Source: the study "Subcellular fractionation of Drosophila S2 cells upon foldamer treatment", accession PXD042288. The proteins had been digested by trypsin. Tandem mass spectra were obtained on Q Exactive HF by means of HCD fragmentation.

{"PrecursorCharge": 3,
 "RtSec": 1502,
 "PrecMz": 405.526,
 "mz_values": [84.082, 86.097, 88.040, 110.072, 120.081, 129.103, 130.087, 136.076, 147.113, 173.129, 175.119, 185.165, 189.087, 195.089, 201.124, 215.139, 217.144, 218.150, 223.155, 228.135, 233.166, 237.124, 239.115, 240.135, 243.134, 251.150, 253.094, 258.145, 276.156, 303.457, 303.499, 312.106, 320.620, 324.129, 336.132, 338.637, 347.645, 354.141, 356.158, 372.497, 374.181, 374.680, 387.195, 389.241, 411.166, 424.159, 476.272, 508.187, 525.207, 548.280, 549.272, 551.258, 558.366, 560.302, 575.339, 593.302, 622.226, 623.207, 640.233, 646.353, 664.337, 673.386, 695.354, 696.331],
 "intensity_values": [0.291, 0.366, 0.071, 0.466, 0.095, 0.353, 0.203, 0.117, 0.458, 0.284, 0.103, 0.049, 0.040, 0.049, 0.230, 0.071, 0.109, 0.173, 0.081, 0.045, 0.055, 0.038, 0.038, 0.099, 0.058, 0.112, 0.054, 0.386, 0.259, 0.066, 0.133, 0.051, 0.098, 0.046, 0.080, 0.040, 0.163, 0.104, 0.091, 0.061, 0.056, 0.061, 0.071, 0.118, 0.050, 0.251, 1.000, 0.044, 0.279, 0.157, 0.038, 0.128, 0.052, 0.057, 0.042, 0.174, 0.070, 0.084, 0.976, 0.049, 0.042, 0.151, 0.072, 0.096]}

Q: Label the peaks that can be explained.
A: 84.082 (immonium K-NH3) | 86.097 (immonium L/I) | 88.040 (a1) | 110.072 (immonium H) | 129.103 (y1-H2O) | 130.087 (y1-NH3) | 147.113 (y1) | 173.129 (int SL-CO) | 189.087 (a2) | 195.089 (int HG) | 201.124 (int SL) | 215.139 (int LE-CO) | 239.115 (int TH) | 243.134 (int LE) | 258.145 (y2-H2O) | 276.156 (y2) | 312.106 (b6-NH3++) | 320.620 (b6++) | 336.132 (b3-H2O) | 354.141 (b3) | 389.241 (y3) | 411.166 (b4) | 424.159 (int HGND) | 476.272 (y4) | 525.207 (b5) | 575.339 (y5) | 622.226 (b6-H2O) | 623.207 (b6-NH3) | 640.233 (b6)

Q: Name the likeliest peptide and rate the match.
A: DTHGNDVSLEK, firm

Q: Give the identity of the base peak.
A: That's y4 at m/z 476.272, in other words the last 4 residues (SLEK), charge 1+.

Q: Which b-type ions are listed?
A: b3, b4, b5 and b6.